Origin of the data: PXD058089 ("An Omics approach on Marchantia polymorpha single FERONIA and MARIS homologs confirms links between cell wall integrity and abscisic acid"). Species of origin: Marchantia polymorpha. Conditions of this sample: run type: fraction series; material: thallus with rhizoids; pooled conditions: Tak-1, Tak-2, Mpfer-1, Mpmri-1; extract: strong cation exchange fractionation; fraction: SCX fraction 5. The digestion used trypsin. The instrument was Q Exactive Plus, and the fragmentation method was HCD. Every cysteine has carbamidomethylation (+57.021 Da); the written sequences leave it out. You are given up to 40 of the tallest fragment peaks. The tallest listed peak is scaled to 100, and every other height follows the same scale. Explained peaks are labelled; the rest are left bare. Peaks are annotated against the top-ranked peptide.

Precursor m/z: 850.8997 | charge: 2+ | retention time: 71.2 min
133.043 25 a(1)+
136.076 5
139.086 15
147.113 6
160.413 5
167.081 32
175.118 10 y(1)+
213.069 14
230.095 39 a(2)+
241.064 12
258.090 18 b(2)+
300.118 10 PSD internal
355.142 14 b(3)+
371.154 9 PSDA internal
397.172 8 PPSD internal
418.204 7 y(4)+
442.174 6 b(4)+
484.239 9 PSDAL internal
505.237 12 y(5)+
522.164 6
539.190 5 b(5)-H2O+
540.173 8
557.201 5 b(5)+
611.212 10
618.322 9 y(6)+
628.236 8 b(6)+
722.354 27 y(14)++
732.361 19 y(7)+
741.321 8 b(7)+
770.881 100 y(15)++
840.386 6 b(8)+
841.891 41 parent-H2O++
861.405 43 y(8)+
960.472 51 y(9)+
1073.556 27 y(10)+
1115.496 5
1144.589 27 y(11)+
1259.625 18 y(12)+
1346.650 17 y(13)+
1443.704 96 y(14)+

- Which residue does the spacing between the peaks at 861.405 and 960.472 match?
  The residue mass of valine (V) is 99.068, which matches the gap of 99.067.

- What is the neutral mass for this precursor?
  1699.785 Da, i.e. (m/z − 1.00728) × 2.

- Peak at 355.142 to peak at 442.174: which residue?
  The observed gap, 87.032, agrees with the residue mass of serine (S), 87.032.

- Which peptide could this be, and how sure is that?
  CPPSDALVENLSGGER 99%

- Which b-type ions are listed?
  b2, b3, b4, b5, b6, b7 and b8.

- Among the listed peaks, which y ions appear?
  y1, y4, y5, y6, y7, y8, y9, y10, y11, y12, y13, y14 and y15.

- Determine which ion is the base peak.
  m/z 770.881 is assigned as y(15)++, that is, the last 15 residues (PPSDALVENLSGGER), charge 2+.

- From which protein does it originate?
  ABC transporter domain-containing protein (AXG93_531s1170, A0A176VP08), residues 253 to 268.